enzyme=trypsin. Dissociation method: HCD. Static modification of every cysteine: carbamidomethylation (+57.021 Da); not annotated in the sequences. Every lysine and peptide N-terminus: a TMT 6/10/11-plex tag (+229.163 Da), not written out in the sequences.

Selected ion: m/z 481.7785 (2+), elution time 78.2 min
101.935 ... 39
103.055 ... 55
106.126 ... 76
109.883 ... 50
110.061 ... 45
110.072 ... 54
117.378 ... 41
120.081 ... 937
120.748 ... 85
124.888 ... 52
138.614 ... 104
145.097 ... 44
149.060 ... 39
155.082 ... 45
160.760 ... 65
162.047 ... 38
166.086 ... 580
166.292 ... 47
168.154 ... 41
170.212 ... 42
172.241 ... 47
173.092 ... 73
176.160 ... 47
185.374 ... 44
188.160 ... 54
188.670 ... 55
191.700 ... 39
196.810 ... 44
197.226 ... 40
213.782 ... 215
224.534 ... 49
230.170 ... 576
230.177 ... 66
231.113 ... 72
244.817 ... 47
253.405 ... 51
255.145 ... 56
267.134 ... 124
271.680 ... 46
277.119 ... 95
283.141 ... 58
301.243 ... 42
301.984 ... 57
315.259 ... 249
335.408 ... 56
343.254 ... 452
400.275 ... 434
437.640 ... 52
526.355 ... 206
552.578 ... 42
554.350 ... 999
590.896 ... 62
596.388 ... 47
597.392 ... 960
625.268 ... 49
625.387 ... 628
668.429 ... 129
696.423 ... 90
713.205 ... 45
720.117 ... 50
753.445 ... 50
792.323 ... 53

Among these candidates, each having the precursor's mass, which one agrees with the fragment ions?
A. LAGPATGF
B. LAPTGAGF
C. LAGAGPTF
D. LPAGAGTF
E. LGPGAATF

E; LGPGAATF. Matched b and y ion counts: 2 for A, 2 for B, 4 for C, 4 for D and 7 for E.

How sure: almost certain, 99%
Peak labels: 120.081: immonium F | 145.097: AT-CO internal | 155.082: GP internal | 166.086: y(1) | 173.092: AT internal | 230.170: cleaved tag | 267.134: y(2) | 283.141: GPGA internal | 315.259: a(1) | 343.254: b(1) | 400.275: b(2) | 526.355: a(4) | 554.350: b(4) | 597.392: a(5) | 625.387: b(5) | 668.429: a(6) | 696.423: b(6)